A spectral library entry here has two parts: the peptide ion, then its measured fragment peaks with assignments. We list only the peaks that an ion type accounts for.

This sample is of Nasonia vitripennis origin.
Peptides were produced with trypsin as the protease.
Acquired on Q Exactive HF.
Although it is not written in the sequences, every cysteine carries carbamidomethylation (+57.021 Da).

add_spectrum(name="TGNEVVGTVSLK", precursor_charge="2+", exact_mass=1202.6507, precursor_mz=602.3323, mz_values=[84.045, 84.081, 86.097, 87.056, 129.102, 131.081, 147.112, 159.076, 216.098, 226.081, 244.092, 260.196, 273.119, 301.113, 343.161, 347.229, 384.149, 385.133, 402.161, 446.293, 473.233, 483.217, 484.205, 501.229, 600.296, 604.365, 685.421, 703.433, 802.502, 931.545, 1045.579], intensity_values=[6, 6, 32, 16, 15, 7, 10, 18, 7, 6, 18, 3, 18, 7, 12, 17, 6, 9, 34, 6, 8, 3, 12, 12, 3, 67, 6, 100, 45, 19, 6], ion=["immonium E-H2O", "immonium K-NH3", "immonium L/I", "immonium N", "y1-H2O", "a2", "y1", "b2", "internal NE-CO", "internal NE-H2O", "internal NE", "y2", "b3", "internal GNE", "internal NEV", "y3", "b4-H2O", "b4-NH3", "b4", "y4", "a5", "b5-H2O", "b5-NH3", "b5", "b6", "y6", "y7-H2O", "y7", "y8", "y9", "y10"])
Assignment confidence: firm, 99%

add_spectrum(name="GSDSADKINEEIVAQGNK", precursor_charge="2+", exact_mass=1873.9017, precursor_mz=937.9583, mz_values=[129.102, 147.113, 244.128, 261.155, 318.176, 347.118, 400.145, 418.157, 429.208, 446.234, 515.172, 517.272, 533.182, 616.340, 661.275, 671.869, 729.415, 756.352, 774.360, 808.414, 858.468, 865.927, 888.410, 928.954, 929.448, 987.507, 1017.454, 1101.552, 1146.496, 1214.632, 1259.568, 1342.724, 1358.643, 1429.684, 1457.764, 1557.736], intensity_values=[32, 13, 14, 19, 64, 11, 12, 13, 25, 36, 13, 100, 26, 53, 21, 24, 28, 20, 64, 32, 23, 11, 15, 35, 76, 18, 14, 87, 22, 56, 29, 19, 32, 18, 19, 17], ion=["y1-H2O", "y1", "y2-NH3", "y2", "y3", "b4", "b5-H2O", "b5", "y4-NH3", "y4", "b6-H2O", "y5", "b6", "y6", "b7", "y12++", "y7", "b8-H2O", "b8", "y15++", "y8", "y16++", "b9", "precursor-H2O++", "precursor-NH3++", "y9", "b10", "y10", "b11", "y11", "b12", "y12", "b13", "b14", "y13", "b15"])
Assignment confidence: firm, 99%

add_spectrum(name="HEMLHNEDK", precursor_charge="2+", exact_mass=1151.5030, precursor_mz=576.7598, mz_values=[84.081, 110.072, 129.102, 130.086, 147.113, 239.114, 249.098, 262.141, 267.109, 381.670, 398.148, 503.701, 505.224, 511.231, 568.250, 642.283, 886.409, 1015.456], intensity_values=[25, 100, 46, 9, 22, 18, 17, 23, 45, 8, 7, 9, 9, 8, 10, 19, 28, 10], ion=["immonium K-NH3", "immonium H", "y1-H2O", "y1-NH3", "y1", "a2", "b2-H2O", "y2", "b2", "b6++", "b3", "b8++", "y4", "b4", "precursor-NH3++", "y5", "y7", "y8"])
Assignment confidence: firm, 99%

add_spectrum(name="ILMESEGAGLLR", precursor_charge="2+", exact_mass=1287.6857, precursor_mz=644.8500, mz_values=[102.055, 104.053, 175.119, 199.180, 217.137, 227.174, 233.094, 245.132, 261.090, 288.203, 458.308, 529.347, 586.365, 715.408, 802.439, 913.472, 931.481, 1062.521, 1175.602], intensity_values=[7, 16, 19, 90, 9, 74, 13, 7, 20, 6, 12, 6, 40, 20, 70, 10, 64, 100, 15], ion=["immonium E", "immonium M", "y1", "a2", "internal LM-CO", "b2", "internal ME-CO", "internal LM", "internal ME", "y2", "y4", "y5", "y6", "y7", "y8", "y9-H2O", "y9", "y10", "y11"])
Assignment confidence: firm, 99%

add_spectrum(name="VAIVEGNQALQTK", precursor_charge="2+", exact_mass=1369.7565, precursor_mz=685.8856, mz_values=[101.071, 129.102, 130.086, 143.118, 147.113, 171.112, 248.160, 284.196, 859.464, 988.504, 1087.573], intensity_values=[23, 100, 19, 18, 41, 58, 19, 62, 57, 70, 48], ion=["immonium Q", "y1-H2O", "y1-NH3", "a2", "y1", "b2", "y2", "b3", "y8", "y9", "y10"])
Assignment confidence: firm, 99%